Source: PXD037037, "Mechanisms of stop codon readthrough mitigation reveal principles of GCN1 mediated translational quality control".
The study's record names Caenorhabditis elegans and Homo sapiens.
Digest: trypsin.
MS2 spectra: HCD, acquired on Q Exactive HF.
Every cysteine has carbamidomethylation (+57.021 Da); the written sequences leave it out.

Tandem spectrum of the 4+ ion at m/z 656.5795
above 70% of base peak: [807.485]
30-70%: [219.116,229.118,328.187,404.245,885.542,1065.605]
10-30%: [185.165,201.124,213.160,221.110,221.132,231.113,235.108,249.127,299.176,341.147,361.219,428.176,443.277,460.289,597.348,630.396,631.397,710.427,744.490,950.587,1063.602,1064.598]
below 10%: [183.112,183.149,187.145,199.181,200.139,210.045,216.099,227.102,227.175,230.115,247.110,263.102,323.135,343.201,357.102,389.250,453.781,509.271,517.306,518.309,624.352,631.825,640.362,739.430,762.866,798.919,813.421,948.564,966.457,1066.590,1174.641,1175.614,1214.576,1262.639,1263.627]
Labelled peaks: a_2 = 221.132; b_2-H2O = 231.113; b_2 = 249.127; y_5++ = 299.176; internal-SGN(-17.03)D = 357.102; y_3 = 361.219; y_7++ = 404.245; y_8++ = 453.781; y_4 = 460.289; y_5 = 597.348; y_12++ = 631.825; y_6 = 710.427; y_14++ = 762.866; y_7 = 807.485; b_7 = 813.421; y_11 = 1175.614; b_11 = 1214.576; y_12 = 1262.639
Possible identities:
#1 FTVNLHTNTADFSGN(-17.03)DVPLHVSVR, probability 0.70